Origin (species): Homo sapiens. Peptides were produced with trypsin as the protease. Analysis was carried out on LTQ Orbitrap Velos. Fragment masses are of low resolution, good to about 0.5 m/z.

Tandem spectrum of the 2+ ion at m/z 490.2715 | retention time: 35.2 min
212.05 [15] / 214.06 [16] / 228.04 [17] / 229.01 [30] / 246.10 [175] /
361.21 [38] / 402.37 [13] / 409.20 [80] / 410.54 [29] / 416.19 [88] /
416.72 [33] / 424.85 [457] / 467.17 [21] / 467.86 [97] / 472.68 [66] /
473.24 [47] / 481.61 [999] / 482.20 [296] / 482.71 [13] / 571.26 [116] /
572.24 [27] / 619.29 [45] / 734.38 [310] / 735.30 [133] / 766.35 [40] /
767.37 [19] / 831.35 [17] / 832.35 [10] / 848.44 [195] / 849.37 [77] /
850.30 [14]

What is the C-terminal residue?
Leucine or isoleucine [L/I].

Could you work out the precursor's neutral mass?
M = (m/z − 1.00728) × 2 = 978.528 Da.

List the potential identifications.
GRFPLYNL [confident, 99%]

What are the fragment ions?
246.10: y2
409.20: y3
619.29: y5
766.35: y6
214.06: b2
361.21: b3
571.26: b5
734.38: b6
848.44: b7
424.85: b7++
229.01: y2-NH3
831.35: b7-NH3
416.19: b7-NH3++ or b7-H2O++
481.61: parent-H2O++
482.20: parent-NH3++
572.24: b5 iso1
735.30: b6 iso1
767.37: y6 iso1
832.35: b7-NH3 iso1
849.37: b7 iso1

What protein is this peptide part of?
Inter-alpha-trypsin inhibitor heavy chain H1 (ITIH1, P19827), residues 426 to 433.